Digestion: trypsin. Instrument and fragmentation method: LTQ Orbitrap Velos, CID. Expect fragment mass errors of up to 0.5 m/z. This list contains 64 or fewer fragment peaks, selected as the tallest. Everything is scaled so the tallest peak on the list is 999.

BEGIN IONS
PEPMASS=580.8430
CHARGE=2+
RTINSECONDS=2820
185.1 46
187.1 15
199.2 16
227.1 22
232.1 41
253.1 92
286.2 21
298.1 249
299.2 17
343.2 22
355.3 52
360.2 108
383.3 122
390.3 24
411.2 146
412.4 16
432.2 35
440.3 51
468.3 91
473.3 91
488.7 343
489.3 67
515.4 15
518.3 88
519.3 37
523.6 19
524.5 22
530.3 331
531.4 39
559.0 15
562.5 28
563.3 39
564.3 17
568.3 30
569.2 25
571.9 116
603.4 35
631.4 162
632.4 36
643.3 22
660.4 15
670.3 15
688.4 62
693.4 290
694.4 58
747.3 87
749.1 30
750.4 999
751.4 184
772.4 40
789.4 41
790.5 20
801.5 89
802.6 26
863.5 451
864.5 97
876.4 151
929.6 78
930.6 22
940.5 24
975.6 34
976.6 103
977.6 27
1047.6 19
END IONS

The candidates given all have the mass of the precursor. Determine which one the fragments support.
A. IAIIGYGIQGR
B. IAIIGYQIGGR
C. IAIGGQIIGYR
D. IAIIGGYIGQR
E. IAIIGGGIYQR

Best fit: A
Count the b and y ions that match: 20 for A, 16 for B, 11 for C, 16 for D and 12 for E.

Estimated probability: 99%
Annotation: 750.4 [y7] | 863.5 [y8] | 488.7 [y9 2+] | 530.3 [y5] | 693.4 [y6] | 298.1 [b3] | 751.4 [y7 13C] | 631.4 [b6] | 411.2 [b4] | 383.3 [a4] | 571.9 [p-H2O 2+] | 360.2 [y3] | 976.6 [y9] | 864.5 [y8 13C] | 473.3 [y4] | 468.3 [b5] | 801.5 [b8] | 929.6 [b9] | 688.4 [b7] | 694.4 [y6 13C] | 185.1 [b2] | 232.1 [y2] | 531.4 [y5 13C] | 632.4 [b6 13C] | 603.4 [a6] | 977.6 [y9 13C] | 802.6 [b8 13C] | 524.5 [y10 2+] | 930.6 [b9 13C] | 343.2 [y3-NH3] | 412.4 [b4 13C]